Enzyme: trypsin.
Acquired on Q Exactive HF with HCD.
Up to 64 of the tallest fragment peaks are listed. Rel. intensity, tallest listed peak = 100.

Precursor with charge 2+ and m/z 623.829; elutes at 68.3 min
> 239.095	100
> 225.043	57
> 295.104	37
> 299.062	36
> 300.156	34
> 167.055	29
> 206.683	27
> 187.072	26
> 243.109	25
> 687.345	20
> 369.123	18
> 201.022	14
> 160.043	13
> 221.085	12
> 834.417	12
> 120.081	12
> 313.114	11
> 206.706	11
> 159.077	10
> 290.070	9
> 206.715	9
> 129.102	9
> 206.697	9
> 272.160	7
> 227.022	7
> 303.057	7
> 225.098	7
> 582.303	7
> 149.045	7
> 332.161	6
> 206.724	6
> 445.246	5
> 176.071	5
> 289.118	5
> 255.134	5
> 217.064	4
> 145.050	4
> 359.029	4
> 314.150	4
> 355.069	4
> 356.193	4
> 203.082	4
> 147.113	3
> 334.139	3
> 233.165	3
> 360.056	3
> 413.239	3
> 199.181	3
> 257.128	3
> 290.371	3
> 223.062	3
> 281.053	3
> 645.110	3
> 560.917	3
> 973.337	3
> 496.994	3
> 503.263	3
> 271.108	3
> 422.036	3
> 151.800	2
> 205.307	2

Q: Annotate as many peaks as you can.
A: 243.109 y2 +HS; 356.193 y3 +I; 503.263 y4 +F; 687.345 y6 +PS; 834.417 y7 +F; 187.072 b2 +DA; 300.156 b3 +L; 413.239 b4 +L; 225.098 y2-18; 159.077 a2; 272.160 a3; 314.150 internal FPS-18; 332.161 internal FPS; 445.246 internal LFPS; 582.303 internal PSFIH; 120.081 Imm-F

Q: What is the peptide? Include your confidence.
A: DALLFPSFIHS (high, 99%)

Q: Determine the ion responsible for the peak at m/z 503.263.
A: The m/z 503.263 peak is y4, meaning the last 4 residues (FIHS), charge 1+.

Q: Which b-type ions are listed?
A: b2, b3 and b4.

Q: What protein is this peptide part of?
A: Catalase (CAT, P00432, Bos taurus), residues 157 to 167.